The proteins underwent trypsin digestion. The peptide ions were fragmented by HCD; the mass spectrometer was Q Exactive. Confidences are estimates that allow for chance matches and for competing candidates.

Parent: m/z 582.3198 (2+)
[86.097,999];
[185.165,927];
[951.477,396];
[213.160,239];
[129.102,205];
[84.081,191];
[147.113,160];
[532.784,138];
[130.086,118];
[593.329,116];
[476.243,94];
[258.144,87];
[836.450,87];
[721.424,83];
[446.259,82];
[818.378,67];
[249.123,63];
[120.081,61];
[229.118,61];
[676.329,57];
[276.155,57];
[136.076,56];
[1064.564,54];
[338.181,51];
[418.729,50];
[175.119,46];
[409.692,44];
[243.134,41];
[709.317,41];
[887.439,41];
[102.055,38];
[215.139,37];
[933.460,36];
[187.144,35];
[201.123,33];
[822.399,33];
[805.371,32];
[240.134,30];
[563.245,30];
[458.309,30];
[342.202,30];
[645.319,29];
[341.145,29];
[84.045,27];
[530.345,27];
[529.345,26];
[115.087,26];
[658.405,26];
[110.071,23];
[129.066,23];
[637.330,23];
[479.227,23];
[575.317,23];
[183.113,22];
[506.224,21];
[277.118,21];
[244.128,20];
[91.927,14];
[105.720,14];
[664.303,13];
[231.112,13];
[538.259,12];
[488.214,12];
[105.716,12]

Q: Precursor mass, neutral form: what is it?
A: Taking the proton mass 1.00728 off the m/z and then multiplying by 2 gives 1162.625 Da.

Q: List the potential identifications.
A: VIN(+0.98)DKFGIEK
Confidence: 0.99

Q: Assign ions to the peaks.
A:
| m/z | ion |
|---|---|
| 147.11 | y1 |
| 276.16 | y2 |
| 446.26 | y4 |
| 593.33 | y5 |
| 721.42 | y6 |
| 836.45 | y7 |
| 418.73 | y7++ |
| 951.48 | y8 |
| 476.24 | y8++ |
| 1064.56 | y9 |
| 532.78 | y9++ |
| 213.16 | b2 |
| 129.10 | y1-H2O |
| 130.09 | y1-NH3 |
| 258.14 | y2-H2O |
| 575.32 | y5-H2O |
| 933.46 | y8-H2O |
| 185.17 | a2 |
| 201.12 | IN(+0.98)-CO internal |
| 215.14 | IE-CO internal |
| 229.12 | IN(+0.98) internal |
| 243.13 | IE internal |
| 244.13 | DK internal |
| 506.22 | N(+0.98)DKF internal |
| 84.05 | Imm-E-H2O |
| 84.08 | Imm-K-NH3 |
| 86.10 | Imm-L/I |
| 102.06 | Imm-E |
| 120.08 | Imm-F |

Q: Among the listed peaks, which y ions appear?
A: y1, y2, y4, y5, y6, y7, y8 and y9.